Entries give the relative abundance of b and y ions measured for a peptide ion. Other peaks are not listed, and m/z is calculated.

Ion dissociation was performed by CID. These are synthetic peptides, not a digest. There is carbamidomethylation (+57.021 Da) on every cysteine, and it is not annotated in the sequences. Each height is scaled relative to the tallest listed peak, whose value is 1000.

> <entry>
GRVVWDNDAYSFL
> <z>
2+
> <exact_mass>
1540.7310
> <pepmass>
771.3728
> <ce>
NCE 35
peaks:
pico 279.170 intens. 169 = y2
pico 313.198 intens. 18 = b3
pico 357.190 intens. 2 = b6 2+
pico 366.202 intens. 128 = y3
pico 412.267 intens. 134 = b4
pico 414.212 intens. 5 = b7 2+
pico 507.244 intens. 6 = b9 2+
pico 529.266 intens. 128 = y4
pico 588.775 intens. 42 = b10 2+
pico 598.346 intens. 174 = b5
pico 600.303 intens. 43 = y5
pico 632.291 intens. 165 = b11 2+
pico 705.826 intens. 1000 = b12 2+
pico 713.373 intens. 130 = b6
pico 715.330 intens. 81 = y6
pico 742.862 intens. 37 = y12 2+
pico 827.416 intens. 62 = b7
pico 829.373 intens. 42 = y7
pico 942.443 intens. 78 = b8
pico 944.400 intens. 76 = y8
pico 1013.480 intens. 318 = b9
pico 1130.479 intens. 156 = y9
pico 1176.543 intens. 792 = b10
pico 1229.547 intens. 202 = y10
pico 1263.575 intens. 482 = b11
pico 1328.616 intens. 17 = y11
pico 1410.644 intens. 21 = b12
$$$$

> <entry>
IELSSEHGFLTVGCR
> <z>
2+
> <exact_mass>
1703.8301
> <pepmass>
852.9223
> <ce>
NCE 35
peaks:
pico 243.134 intens. 14 = b2
pico 335.150 intens. 21 = y2
pico 356.218 intens. 17 = b3
pico 392.171 intens. 181 = y3
pico 427.206 intens. 6 = b8 2+
pico 443.250 intens. 16 = b4
pico 455.234 intens. 9 = y8 2+
pico 491.239 intens. 141 = y4
pico 523.764 intens. 102 = y9 2+
pico 530.282 intens. 5 = b5
pico 557.282 intens. 26 = b10 2+
pico 588.285 intens. 20 = y10 2+
pico 592.287 intens. 346 = y5
pico 631.801 intens. 108 = y11 2+
pico 657.340 intens. 53 = b12 2+
pico 659.325 intens. 57 = b6
pico 675.317 intens. 316 = y12 2+
pico 705.371 intens. 310 = y6
pico 731.859 intens. 996 = y13 2+
pico 796.380 intens. 494 = y14 2+
pico 796.384 intens. 494 = b7
pico 852.440 intens. 1 = y7
pico 909.461 intens. 1000 = y8
pico 1000.473 intens. 217 = b9
pico 1046.520 intens. 764 = y9
pico 1113.557 intens. 276 = b10
pico 1175.563 intens. 208 = y10
pico 1214.605 intens. 58 = b11
pico 1262.595 intens. 180 = y11
pico 1313.674 intens. 178 = b12
pico 1349.627 intens. 142 = y12
pico 1370.695 intens. 39 = b13
pico 1462.711 intens. 71 = y13
pico 1530.726 intens. 55 = b14
$$$$

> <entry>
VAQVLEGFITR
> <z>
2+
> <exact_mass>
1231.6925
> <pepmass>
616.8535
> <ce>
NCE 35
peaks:
pico 175.119 intens. 6 = y1
pico 276.167 intens. 195 = y2
pico 297.174 intens. 35 = y5 2+
pico 299.171 intens. 259 = b3
pico 361.695 intens. 6 = y6 2+
pico 389.251 intens. 252 = y3
pico 398.240 intens. 241 = b4
pico 418.237 intens. 4 = y7 2+
pico 511.324 intens. 426 = b5
pico 531.801 intens. 483 = y9 2+
pico 536.319 intens. 229 = y4
pico 567.319 intens. 98 = y10 2+
pico 593.341 intens. 1000 = y5
pico 640.366 intens. 540 = b6
pico 697.388 intens. 234 = b7
pico 722.383 intens. 870 = y6
pico 835.467 intens. 675 = y7
pico 844.456 intens. 215 = b8
pico 934.536 intens. 329 = y8
pico 957.540 intens. 260 = b9
pico 1058.588 intens. 80 = b10
pico 1062.594 intens. 55 = y9
pico 1133.631 intens. 15 = y10
$$$$

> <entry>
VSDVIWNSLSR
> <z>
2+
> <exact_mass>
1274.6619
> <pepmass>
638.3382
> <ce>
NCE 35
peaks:
pico 187.108 intens. 14 = b2
pico 262.151 intens. 118 = y2
pico 302.135 intens. 146 = b3
pico 375.235 intens. 61 = y3
pico 381.698 intens. 1 = y6 2+
pico 401.203 intens. 209 = b4
pico 438.240 intens. 9 = y7 2+
pico 462.267 intens. 165 = y4
pico 487.775 intens. 31 = y8 2+
pico 514.287 intens. 435 = b5
pico 545.288 intens. 24 = y9 2+
pico 576.310 intens. 341 = y5
pico 588.804 intens. 30 = y10 2+
pico 700.366 intens. 172 = b6
pico 762.389 intens. 1000 = y6
pico 814.409 intens. 78 = b7
pico 875.473 intens. 523 = y7
pico 901.441 intens. 27 = b8
pico 974.542 intens. 69 = y8
pico 1014.525 intens. 104 = b9
pico 1089.569 intens. 73 = y9
pico 1101.557 intens. 31 = b10
pico 1176.601 intens. 14 = y10
$$$$